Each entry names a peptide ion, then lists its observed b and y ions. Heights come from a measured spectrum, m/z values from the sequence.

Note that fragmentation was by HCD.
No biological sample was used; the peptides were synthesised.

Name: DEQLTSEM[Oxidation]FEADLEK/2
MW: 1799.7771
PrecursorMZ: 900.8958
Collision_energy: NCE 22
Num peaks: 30
147.11 13 y1
245.08 15 b2
276.16 14 y2
373.14 87 b3
389.24 14 y3
486.22 53 b4
504.27 18 y4
575.30 22 y5
587.27 38 b5
658.29 3 y11++
674.30 4 b6
704.35 12 y6
714.83 7 y12++
778.86 38 y13++
803.34 5 b7
843.38 2 y14++
851.41 19 y7
950.38 8 b8
998.45 26 y8
1097.45 5 b9
1127.49 29 y9
1214.52 86 y10
1226.49 8 b10
1297.53 12 b11
1315.57 100 y11
1412.55 5 b12
1428.66 31 y12
1525.64 6 b13
1556.71 2 y13
1654.68 5 b14

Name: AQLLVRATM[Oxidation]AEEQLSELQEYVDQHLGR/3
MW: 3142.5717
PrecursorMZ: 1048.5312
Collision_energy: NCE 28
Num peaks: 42
175.12 36 y1
200.10 36 b2
232.14 43 y2
313.19 21 b3
345.22 29 y3
426.27 7 b4
482.28 36 y4
494.25 7 y8++
536.30 21 b10++
600.82 21 b11++
610.34 57 y5
622.80 7 y10++
665.35 36 b12++
679.35 36 y11++
681.44 14 b6
725.37 64 y6
729.37 79 b13++
743.87 7 y12++
752.48 14 b7
785.92 43 b14++
787.38 14 y13++
824.44 50 y7
829.43 29 b15++
843.93 14 y14++
853.53 21 b8
893.95 14 b16++
987.50 93 y8
1000.56 29 b9
1071.60 21 b10
1079.05 7 b19++
1116.54 86 y9
1200.64 36 b11
1244.60 100 y10
1329.68 43 b12
1357.69 50 y11
1359.66 14 y23++
1457.74 29 b13
1486.73 29 y12
1570.83 21 b14
1573.76 43 y13
1686.84 21 y14
1786.90 7 b16

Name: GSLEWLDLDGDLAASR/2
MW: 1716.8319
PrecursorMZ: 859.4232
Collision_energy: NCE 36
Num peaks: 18
145.06 2 b2
175.12 19 y1
258.14 12 b3
262.15 11 y2
333.19 14 y3
387.19 20 b4
404.23 15 y4
517.31 82 y5
573.27 12 b5
632.34 7 y6
686.35 4 b6
689.36 100 y7
804.38 50 y8
917.47 64 y9
1032.50 96 y10
1145.58 66 y11
1331.66 28 y12
1460.70 3 y13

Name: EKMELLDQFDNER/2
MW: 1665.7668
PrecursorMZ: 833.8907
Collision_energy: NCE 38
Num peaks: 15
175.12 48 y1
258.14 28 b2
304.16 12 y2
389.19 43 b3
418.20 95 y3
518.23 10 b4
533.23 21 y4
631.31 2 b5
680.30 26 y5
808.36 100 y6
923.39 79 y7
1036.47 80 y8
1149.55 56 y9
1278.60 42 y10
1409.64 38 y11

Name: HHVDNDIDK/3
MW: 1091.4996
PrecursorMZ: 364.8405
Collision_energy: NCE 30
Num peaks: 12
138.07 5 b2++
147.11 38 y1
245.11 45 b4++
262.14 55 y2
275.13 100 b2
359.65 17 b6++
374.19 8 b3
375.22 15 y3
489.22 17 b4
490.25 6 y4
604.29 6 y5
718.29 9 b6

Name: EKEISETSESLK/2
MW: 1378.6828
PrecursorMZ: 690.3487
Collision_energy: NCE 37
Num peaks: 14
147.11 28 y1
258.14 28 b2
260.20 15 y2
347.23 43 y3
387.19 57 b3
476.27 15 y4
500.27 5 b4
563.30 27 y5
625.83 7 y11++
664.35 35 y6
793.39 22 y7
880.43 100 y8
993.51 47 y9
1122.55 43 y10

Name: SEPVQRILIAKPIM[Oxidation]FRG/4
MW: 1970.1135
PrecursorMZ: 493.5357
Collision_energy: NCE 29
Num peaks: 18
217.08 26 b2
368.69 18 y6++
405.73 2 b7++
432.74 3 y7++
468.26 2 y8++
520.31 13 y13+++
524.80 4 y9++
526.24 4 y4
553.34 14 y14+++
581.34 3 y10++
585.69 100 y15+++
637.89 1 y11++
736.38 27 y6
779.97 2 y13++
810.45 6 b7
829.50 2 y14++
923.53 3 b8
935.51 2 y8

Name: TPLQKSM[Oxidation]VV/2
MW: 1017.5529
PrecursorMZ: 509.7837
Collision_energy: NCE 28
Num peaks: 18
118.09 8 y1
199.11 25 b2
217.15 14 y2
312.19 12 b3
364.19 2 y3
401.71 22 b7++
410.73 12 y7++
440.25 10 b4
451.24 45 b8++
459.26 100 y8++
568.35 4 b5
579.32 18 y5
655.38 3 b6
707.38 30 y6
802.41 15 b7
820.46 36 y7
901.48 8 b8
917.51 6 y8

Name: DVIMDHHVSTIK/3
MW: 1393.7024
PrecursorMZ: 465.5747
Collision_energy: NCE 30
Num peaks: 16
147.11 33 y1
215.10 37 b2
260.20 8 y2
328.19 2 b3
342.71 6 y6++
361.24 6 y3
411.24 44 y7++
448.28 15 y4
468.75 21 y8++
534.27 63 y9++
547.34 12 y5
590.81 100 y10++
684.40 25 y6
821.46 12 y7
936.49 17 y8
1067.53 2 y9

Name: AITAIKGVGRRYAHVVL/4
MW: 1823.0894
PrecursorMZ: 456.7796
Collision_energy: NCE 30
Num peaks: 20
132.10 94 y1
185.13 49 b2
231.17 33 y2
286.18 13 b3
357.21 8 b4
489.97 11 y13+++
498.96 57 b14+++
513.65 8 y14+++
531.98 33 b15+++
547.33 100 y15+++
565.01 10 b16+++
585.02 6 y16+++
585.35 11 y10++
613.86 30 y11++
677.91 41 y12++
701.40 11 y6
734.45 52 y13++
747.94 62 b14++
769.97 14 y14++
797.47 14 b15++

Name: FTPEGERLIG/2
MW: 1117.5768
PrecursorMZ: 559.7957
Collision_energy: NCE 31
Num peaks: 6
249.12 10 b2
435.74 100 y8++
486.26 3 y9++
644.37 15 y6
773.42 9 y7
870.47 32 y8

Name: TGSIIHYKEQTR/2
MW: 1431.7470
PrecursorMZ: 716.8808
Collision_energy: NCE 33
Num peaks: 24
159.08 6 b2
175.12 8 y1
246.11 29 b3
276.17 3 y2
359.19 27 b4
404.23 12 y3
412.72 2 y6++
472.28 6 b5
481.25 57 y7++
533.27 15 y4
537.79 22 y8++
594.33 8 y9++
609.34 16 b6
637.85 13 y10++
661.36 42 y5
666.36 7 y11++
772.40 9 b7
824.43 78 y6
900.49 3 b8
961.48 100 y7
1074.57 40 y8
1157.59 1 b10
1187.65 3 y9
1258.64 1 b11